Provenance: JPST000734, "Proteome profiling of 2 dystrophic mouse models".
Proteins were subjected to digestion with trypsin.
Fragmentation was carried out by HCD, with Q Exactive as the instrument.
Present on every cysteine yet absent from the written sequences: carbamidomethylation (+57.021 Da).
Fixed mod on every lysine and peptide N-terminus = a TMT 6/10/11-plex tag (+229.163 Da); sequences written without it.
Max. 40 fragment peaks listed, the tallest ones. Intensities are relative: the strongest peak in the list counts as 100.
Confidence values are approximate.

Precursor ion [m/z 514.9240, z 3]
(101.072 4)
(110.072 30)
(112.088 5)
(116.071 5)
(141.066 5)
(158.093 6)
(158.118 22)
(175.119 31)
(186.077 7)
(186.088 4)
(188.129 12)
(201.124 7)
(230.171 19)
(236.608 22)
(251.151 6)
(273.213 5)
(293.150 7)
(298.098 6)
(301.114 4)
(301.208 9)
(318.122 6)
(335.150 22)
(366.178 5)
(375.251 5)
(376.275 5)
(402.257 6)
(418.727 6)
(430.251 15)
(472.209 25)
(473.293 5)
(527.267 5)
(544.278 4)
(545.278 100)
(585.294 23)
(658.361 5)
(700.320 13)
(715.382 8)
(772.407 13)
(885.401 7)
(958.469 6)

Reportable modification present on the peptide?
No reportable modification.

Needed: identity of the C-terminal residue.
Arginine (R)

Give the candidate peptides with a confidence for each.
AEDLGGADLHCR, probability 99%

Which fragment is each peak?
y1 +R (175.119), y2 +C (335.150), y3 +H (472.209), y3++ (236.608), y4 +L (585.294), y4++ (293.150), y5 +D (700.320), y8 +GGA (885.401), b1 +A (301.208), b2 +E (430.251), b3 +D (545.278), b4 +L (658.361), b5 +G (715.382), b6 +G (772.407), b8 +AD (958.469), y1-NH3 (158.093), y2-NH3 (318.122), b3-H2O (527.267), a1 (273.213), a2 (402.257), int(GGA) (186.088), int(LH) (251.151), int(HC) (298.098), int(GGAD) (301.114), int(DLH) (366.178), imm(H) (110.072), imm(R-NH3) (112.088), whole tag (230.171)

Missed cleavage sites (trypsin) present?
There are none.

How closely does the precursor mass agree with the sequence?
The m/z should be 514.9226 in theory, so the error is +2.7 ppm.

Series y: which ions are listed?
y1, y2, y3, y4, y5 and y8.

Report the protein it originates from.
Methylcrotonoyl-CoA carboxylase beta chain, mitochondrial (Mccc2, Q3ULD5), residues 257 to 268.